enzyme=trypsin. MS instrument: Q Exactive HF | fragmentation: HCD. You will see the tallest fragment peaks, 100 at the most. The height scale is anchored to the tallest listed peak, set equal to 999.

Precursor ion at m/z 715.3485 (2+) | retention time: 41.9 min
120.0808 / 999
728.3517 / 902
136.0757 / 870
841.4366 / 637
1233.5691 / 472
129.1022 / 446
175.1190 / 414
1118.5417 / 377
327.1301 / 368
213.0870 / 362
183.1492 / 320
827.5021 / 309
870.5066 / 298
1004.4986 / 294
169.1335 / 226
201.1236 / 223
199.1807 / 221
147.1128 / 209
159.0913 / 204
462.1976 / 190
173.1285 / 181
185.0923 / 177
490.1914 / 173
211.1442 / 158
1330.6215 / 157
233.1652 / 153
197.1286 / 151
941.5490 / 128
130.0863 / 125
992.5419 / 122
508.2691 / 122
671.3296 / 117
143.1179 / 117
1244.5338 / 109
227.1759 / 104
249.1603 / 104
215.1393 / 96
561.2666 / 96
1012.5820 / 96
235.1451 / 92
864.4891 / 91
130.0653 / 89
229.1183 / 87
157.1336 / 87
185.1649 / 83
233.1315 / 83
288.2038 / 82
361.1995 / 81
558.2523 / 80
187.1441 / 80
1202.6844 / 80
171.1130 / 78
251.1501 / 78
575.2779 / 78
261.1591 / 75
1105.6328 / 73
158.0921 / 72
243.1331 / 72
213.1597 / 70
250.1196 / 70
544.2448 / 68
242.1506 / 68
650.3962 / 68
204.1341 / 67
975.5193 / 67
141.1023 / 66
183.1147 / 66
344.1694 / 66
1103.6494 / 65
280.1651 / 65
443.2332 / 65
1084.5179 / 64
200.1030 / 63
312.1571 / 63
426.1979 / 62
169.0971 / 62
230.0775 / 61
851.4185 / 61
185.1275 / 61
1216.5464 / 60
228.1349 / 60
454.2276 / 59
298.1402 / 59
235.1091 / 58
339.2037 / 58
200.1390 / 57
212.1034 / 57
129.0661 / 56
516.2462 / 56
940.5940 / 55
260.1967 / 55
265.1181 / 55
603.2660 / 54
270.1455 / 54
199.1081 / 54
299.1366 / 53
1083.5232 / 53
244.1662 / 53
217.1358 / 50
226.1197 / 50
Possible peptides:
#1 VPDNYLGYFWR | 0.75
#2 none of these | 0.25
Explained peaks:
- 120.0808: F immonium
- 728.3517: y5+
- 136.0757: Y immonium
- 841.4366: y6+
- 1233.5691: y9+
- 175.1190: y1+
- 1118.5417: y8+
- 327.1301: int PDN
- 213.0870: int PD
- 1004.4986: y7+
- 169.1335: a2+
- 159.0913: W immonium
- 185.0923: int PD-CO
- 490.1914: int PDNY
- 1330.6215: y10+
- 197.1286: b2+
- 508.2691: y3+
- 671.3296: y4+
- 143.1179: int LG-CO
- 361.1995: y2+
- 171.1130: int LG
- 158.0921: y1-NH3+
- 344.1694: y2-NH3+
- 312.1571: b3+
- 426.1979: b4+
- 230.0775: int DN
- 1216.5464: y9-NH3+